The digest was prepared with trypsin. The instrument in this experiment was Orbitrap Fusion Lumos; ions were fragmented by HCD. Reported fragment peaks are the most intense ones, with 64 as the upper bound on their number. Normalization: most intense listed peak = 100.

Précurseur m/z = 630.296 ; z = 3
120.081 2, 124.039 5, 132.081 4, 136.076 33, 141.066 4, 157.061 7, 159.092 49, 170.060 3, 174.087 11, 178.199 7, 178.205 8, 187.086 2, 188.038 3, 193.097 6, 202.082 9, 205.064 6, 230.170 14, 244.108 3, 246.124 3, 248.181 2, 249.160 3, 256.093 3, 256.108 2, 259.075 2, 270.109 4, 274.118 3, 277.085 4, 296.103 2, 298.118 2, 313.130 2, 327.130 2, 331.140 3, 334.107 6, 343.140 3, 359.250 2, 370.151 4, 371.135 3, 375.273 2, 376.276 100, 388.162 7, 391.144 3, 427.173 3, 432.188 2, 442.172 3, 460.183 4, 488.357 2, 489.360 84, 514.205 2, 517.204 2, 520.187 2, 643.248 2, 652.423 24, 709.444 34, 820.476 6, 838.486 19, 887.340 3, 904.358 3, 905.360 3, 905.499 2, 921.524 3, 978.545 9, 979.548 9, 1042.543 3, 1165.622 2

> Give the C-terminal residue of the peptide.
Lysine, K.

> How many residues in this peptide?
The peptide has 14 residues.

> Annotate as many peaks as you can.
136.076 Y immonium | 159.092 W immonium | 174.087 a2 | 202.082 b2 | 205.064 int GM(+15.99) | 230.170 intact tag | 244.108 int WG | 246.124 int SW-CO | 256.108 int SW-H2O | 259.075 int M(+15.99)E-H2O | 274.118 int SW | 277.085 int M(+15.99)E | 313.130 int SWG-H2O | 331.140 int SWG | 334.107 int GM(+15.99)E | 359.250 y1-NH3 | 370.151 b3-H2O | 371.135 b3-NH3 | 376.276 y1 | 388.162 b3 | 391.144 int WGM(+15.99) | 427.173 b4-H2O | 460.183 int WGSE | 489.360 y2 | 514.205 b5-H2O | 520.187 int EWGM(+15.99) | 643.248 b6-H2O | 652.423 y3 | 709.444 y4 | 820.476 y5-H2O | 838.486 y5 | 887.340 b8-NH3 | 904.358 b8 | 905.360 b8 isotope | 921.524 y6-CH4SO | 978.545 y7-CH4SO | 979.548 y7-CH4SO isotope | 1042.543 y7

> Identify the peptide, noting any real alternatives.
1. NSWGSEWGM(+15.99)EGYIK(+229.16) (confidence 99%)